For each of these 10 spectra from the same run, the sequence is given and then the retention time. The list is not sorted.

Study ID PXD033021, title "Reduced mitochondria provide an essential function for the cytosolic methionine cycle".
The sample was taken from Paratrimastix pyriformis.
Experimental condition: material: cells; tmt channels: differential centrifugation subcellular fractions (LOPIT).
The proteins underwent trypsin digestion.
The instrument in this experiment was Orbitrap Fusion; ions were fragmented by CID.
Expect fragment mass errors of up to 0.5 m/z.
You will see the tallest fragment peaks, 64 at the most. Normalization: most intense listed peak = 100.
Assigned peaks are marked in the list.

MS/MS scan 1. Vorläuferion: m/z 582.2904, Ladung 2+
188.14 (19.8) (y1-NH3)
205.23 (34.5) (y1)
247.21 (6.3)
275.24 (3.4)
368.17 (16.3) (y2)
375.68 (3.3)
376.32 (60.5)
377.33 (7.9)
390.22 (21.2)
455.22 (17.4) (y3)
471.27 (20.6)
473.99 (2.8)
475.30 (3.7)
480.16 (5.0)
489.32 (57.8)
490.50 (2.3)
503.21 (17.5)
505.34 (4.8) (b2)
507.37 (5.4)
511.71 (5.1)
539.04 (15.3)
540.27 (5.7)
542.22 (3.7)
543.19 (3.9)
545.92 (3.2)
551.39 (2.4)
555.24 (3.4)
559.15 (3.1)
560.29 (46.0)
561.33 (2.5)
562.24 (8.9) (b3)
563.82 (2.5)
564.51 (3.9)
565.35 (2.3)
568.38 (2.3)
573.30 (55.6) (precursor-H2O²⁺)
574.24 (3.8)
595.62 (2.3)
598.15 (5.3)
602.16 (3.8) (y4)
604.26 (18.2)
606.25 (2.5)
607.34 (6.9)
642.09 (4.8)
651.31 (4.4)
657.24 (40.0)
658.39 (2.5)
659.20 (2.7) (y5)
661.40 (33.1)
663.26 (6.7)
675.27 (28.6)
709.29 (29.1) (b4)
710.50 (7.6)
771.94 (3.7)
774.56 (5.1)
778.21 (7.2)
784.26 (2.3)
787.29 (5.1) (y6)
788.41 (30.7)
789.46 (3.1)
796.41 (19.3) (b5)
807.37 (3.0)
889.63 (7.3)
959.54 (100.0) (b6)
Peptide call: (+229.16)-FQGFSYW (confidence 99%)
Retention time: 148.0 min

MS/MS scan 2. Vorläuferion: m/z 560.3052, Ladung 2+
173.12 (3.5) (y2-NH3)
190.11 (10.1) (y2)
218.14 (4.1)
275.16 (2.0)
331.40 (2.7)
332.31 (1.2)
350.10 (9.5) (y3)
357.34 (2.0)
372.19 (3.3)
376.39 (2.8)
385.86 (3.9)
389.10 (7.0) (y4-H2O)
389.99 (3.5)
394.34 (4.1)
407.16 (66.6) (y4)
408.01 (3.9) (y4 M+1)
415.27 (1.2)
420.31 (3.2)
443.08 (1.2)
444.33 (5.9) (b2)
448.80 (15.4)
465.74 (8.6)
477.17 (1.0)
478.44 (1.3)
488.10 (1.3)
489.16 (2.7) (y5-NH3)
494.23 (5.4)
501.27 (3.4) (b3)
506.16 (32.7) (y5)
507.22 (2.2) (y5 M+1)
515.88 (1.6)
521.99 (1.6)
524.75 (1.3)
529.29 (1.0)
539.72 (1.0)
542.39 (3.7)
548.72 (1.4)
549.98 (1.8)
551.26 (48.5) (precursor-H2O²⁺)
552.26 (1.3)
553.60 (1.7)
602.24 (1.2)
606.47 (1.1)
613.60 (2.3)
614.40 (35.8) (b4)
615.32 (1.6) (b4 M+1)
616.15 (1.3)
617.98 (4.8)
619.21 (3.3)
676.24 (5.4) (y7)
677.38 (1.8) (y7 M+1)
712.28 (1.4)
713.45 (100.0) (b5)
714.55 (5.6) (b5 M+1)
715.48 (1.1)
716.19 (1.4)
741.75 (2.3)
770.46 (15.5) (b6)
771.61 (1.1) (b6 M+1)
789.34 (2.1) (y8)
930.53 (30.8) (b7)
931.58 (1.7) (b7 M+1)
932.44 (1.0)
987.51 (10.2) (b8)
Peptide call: (+229.16)-TLGLVGC(+57.02)GN (confidence 99%)
Retention time: 102.6 min

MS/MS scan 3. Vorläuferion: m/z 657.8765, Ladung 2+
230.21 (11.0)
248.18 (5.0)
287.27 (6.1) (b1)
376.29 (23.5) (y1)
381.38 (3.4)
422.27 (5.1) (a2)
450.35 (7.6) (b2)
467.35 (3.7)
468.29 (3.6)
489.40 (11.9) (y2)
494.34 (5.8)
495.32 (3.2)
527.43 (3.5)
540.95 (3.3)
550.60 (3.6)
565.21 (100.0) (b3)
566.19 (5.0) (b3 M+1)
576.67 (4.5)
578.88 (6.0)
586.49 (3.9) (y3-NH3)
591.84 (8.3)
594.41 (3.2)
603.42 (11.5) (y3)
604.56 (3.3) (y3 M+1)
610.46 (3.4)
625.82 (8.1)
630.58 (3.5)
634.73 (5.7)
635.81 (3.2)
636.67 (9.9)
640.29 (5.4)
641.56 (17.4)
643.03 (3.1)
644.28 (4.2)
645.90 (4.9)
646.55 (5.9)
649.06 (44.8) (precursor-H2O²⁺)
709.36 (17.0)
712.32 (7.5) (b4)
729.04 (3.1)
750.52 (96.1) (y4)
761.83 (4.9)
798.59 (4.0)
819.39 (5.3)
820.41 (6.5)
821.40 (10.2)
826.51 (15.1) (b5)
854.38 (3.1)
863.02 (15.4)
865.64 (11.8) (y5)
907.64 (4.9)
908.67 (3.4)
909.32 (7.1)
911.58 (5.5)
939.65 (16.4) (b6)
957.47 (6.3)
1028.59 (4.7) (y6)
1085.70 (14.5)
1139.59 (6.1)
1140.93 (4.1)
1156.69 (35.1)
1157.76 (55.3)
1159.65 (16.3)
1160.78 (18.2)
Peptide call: (+229.16)-GYDFNLK(+229.16) (confidence 99%)
Retention time: 96.2 min

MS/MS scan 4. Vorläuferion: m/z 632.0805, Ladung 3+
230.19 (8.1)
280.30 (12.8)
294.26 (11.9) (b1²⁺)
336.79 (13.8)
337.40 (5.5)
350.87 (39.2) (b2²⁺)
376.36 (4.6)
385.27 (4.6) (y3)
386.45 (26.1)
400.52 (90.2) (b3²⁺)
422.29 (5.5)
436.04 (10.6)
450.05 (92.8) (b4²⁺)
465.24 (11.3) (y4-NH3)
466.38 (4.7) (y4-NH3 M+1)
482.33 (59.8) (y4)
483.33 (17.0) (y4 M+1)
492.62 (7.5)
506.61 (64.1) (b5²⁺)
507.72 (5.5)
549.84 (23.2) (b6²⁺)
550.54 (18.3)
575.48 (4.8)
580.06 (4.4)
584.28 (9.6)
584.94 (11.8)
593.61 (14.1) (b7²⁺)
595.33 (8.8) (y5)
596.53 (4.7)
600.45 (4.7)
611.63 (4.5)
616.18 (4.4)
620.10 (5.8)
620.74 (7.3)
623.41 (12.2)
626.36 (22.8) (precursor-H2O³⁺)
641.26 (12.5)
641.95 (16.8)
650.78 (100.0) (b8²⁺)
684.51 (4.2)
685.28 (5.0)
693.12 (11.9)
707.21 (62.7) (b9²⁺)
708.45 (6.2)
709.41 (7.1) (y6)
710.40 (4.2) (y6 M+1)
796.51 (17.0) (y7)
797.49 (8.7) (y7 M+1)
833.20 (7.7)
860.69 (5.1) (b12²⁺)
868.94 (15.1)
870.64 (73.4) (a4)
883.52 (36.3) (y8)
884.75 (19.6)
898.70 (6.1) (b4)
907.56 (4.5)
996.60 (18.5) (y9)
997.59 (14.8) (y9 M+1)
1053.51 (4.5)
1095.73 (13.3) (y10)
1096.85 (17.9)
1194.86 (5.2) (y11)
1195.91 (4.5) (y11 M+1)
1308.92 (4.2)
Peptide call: (+229.16)-K(+229.16)IVVISSNIPPLR (confidence 99%)
Retention time: 105.6 min

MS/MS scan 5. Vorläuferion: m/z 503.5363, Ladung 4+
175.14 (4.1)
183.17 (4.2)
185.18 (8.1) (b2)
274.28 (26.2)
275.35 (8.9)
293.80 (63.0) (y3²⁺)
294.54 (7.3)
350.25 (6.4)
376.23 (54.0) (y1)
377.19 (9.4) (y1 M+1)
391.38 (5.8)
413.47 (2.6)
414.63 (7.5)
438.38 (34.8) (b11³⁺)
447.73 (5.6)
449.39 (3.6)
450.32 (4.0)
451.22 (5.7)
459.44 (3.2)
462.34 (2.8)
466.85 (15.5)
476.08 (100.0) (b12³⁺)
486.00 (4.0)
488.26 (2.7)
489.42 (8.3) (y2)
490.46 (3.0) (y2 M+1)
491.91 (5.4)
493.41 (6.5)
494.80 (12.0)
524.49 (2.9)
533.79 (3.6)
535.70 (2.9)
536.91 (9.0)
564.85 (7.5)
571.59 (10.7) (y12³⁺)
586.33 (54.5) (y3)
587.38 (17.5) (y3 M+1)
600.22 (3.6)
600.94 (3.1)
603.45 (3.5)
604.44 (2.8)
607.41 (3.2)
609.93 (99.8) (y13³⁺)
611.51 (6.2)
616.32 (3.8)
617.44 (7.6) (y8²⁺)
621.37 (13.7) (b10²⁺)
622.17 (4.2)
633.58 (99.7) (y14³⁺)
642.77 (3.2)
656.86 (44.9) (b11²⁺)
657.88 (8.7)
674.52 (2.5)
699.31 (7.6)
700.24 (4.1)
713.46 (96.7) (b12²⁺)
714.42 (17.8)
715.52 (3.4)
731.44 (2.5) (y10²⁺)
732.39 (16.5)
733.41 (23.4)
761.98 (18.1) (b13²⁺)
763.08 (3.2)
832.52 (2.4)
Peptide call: IADLHDIYYHALPIK(+229.16) (confidence 99%)
Retention time: 105.0 min

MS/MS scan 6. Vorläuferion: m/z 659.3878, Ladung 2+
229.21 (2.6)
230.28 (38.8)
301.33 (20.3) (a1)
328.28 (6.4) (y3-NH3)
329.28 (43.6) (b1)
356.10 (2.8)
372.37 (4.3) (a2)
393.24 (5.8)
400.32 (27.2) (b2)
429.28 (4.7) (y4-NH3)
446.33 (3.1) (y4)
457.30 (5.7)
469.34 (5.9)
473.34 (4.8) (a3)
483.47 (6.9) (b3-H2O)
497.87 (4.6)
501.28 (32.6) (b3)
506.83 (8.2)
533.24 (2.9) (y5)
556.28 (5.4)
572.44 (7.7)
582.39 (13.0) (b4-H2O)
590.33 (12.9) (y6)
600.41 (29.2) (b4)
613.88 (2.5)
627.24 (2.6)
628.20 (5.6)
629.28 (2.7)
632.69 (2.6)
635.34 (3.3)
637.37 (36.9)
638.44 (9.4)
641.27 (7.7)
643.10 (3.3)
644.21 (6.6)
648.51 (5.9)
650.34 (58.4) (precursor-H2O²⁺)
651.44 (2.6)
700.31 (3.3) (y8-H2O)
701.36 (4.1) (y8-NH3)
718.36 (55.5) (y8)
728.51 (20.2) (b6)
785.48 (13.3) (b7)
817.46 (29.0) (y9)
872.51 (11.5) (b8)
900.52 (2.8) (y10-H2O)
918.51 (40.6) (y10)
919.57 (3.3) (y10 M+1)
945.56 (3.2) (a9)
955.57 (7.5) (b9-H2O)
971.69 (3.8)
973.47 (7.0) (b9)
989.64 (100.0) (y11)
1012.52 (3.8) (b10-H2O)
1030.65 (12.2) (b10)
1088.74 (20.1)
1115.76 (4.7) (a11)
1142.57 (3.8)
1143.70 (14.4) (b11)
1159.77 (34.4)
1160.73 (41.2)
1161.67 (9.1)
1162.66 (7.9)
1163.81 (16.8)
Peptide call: (+229.16)-VATVGAGSTGLR (confidence 99%)
Retention time: 66.9 min

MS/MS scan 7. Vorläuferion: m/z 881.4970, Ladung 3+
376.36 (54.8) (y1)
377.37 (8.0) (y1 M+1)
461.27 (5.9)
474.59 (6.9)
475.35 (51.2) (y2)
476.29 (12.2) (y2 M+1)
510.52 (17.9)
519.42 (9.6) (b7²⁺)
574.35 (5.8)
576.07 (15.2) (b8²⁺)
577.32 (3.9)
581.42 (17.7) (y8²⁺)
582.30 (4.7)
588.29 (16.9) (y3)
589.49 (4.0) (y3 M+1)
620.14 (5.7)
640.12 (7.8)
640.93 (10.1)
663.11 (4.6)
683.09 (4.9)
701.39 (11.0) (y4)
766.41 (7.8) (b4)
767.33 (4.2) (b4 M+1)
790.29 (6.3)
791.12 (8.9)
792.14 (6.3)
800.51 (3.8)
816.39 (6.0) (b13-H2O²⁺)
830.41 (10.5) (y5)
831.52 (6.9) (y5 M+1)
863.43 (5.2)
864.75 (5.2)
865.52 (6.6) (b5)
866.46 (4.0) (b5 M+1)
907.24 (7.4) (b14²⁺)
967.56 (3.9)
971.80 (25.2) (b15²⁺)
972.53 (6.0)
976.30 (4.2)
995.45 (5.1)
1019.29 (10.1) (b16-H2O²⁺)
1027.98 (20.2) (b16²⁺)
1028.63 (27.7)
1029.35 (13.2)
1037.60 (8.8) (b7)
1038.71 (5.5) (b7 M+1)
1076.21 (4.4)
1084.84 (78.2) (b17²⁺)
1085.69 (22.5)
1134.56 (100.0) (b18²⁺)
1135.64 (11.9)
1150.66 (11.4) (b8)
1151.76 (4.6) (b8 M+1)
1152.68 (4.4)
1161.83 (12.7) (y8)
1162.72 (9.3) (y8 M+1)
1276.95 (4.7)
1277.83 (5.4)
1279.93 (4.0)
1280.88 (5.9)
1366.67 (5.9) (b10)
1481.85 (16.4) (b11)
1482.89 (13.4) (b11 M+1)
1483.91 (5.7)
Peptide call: (+229.16)-EFIFVTALESDPAYELLVK(+229.16) (confidence 99%)
Retention time: 182.9 min

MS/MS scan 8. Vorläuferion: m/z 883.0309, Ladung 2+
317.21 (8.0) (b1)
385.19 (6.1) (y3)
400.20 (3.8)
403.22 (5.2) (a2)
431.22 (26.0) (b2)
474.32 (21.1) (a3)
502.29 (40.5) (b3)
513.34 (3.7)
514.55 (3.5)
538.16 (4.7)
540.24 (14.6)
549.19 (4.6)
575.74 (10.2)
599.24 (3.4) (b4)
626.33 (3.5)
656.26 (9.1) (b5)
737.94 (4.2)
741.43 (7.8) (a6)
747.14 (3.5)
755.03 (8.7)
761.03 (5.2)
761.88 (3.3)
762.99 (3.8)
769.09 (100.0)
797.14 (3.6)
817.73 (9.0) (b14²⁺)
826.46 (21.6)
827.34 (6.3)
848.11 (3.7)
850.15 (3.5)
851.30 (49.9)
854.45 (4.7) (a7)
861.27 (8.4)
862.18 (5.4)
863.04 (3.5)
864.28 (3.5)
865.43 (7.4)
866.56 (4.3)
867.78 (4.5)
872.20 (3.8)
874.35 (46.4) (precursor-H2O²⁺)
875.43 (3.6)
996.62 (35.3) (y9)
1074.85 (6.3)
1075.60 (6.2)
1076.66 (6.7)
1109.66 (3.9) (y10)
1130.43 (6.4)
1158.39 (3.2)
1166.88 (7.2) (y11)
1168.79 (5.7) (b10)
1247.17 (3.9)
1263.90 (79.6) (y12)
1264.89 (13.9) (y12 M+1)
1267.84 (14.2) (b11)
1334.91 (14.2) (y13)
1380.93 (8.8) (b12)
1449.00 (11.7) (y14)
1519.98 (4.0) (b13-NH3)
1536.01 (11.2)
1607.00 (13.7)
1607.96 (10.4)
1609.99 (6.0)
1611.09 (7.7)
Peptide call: (+229.16)-SNAPGILNTAVIRPL (confidence 99%)
Retention time: 120.9 min

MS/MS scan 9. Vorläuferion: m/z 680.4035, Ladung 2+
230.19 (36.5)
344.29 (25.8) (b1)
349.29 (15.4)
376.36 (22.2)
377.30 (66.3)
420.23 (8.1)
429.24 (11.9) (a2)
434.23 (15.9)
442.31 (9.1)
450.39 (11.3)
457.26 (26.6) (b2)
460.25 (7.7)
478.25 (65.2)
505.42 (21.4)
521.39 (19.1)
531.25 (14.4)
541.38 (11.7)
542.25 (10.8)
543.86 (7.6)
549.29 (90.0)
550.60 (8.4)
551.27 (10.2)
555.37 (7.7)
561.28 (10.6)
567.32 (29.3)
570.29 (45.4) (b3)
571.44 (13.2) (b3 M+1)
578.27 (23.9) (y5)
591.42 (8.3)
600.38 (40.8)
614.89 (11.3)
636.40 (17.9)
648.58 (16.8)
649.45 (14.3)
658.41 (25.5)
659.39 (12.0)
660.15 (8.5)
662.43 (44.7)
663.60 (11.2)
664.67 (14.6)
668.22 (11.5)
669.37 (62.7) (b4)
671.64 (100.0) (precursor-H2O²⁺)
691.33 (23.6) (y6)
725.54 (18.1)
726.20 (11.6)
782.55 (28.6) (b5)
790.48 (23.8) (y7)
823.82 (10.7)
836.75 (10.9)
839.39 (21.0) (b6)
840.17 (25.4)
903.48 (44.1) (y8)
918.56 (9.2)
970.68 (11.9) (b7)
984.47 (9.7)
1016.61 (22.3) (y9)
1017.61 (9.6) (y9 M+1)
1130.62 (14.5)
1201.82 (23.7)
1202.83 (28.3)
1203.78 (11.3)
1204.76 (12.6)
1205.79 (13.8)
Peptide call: (+229.16)-NILVIGMTNR (confidence 99%)
Retention time: 106.3 min

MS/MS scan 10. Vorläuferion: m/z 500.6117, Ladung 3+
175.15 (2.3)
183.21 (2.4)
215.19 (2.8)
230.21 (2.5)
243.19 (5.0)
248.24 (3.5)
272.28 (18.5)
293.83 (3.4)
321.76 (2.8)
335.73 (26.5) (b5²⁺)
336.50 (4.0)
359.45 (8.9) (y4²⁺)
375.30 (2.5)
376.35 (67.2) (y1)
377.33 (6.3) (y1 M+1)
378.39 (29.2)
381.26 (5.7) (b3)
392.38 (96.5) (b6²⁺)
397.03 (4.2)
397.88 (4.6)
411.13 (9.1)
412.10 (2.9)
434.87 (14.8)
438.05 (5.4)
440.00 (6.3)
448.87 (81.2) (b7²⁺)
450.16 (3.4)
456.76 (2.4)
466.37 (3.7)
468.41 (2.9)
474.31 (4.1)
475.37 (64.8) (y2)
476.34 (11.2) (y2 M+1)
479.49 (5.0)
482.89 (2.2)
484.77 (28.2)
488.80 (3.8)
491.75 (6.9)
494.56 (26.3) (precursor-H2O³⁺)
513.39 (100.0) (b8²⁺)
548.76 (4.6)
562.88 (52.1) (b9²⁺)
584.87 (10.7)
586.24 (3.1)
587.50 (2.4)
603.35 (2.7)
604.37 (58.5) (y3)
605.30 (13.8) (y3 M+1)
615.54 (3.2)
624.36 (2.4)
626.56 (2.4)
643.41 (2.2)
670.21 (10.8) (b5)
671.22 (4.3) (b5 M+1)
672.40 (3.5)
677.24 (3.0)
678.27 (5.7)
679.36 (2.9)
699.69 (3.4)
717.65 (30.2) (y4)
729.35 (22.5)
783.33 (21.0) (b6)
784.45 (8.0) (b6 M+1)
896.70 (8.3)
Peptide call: RSHC(+57.02)EILEVK(+229.16) (confidence 99%)
Retention time: 48.4 min